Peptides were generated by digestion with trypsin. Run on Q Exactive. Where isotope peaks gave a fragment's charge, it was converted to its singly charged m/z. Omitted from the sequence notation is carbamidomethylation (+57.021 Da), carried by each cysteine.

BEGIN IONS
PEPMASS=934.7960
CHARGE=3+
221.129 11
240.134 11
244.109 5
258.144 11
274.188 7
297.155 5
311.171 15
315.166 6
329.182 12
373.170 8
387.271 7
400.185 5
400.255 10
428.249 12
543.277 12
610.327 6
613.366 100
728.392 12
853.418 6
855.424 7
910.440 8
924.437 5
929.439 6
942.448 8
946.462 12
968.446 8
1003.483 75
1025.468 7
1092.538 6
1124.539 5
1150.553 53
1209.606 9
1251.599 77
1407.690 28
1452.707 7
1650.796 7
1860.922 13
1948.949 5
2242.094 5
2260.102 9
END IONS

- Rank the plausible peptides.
  GISAVDPSQSPLGWGVTFGW(diox)DPELVR
Probability: 0.90

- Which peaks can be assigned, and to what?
  b3-H2O = 240.134 | internal-GW = 244.109 | b3 = 258.144 | y2 = 274.188 | b4-H2O = 311.171 | b4 = 329.182 | internal-SAVD = 373.170 | y3 = 387.271 | internal-PSQS = 400.185 | a5 = 400.255 | b5 = 428.249 | b6 = 543.277 | y5 = 613.366 | y6 = 728.392 | b9 = 855.424 | b10-H2O = 924.437 | y7-NH3 = 929.439 | b10 = 942.448 | y7 = 946.462 | y8 = 1003.483 | y9 = 1150.553 | b13 = 1209.606 | y10 = 1251.599 | y12 = 1407.690 | b15 = 1452.707 | y14 = 1650.796 | y16 = 1860.922 | y20-H2O = 2242.094 | y20 = 2260.102

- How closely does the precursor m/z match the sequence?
  The m/z should be 934.7960 in theory, so the error is 0.0 ppm.

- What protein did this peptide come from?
  Amidohydrolase 3 domain-containing protein (NEMVEDRAFT_v1g202708, A7RVE1), residues 104 to 129; the same sequence is also encoded elsewhere (other genes: 2).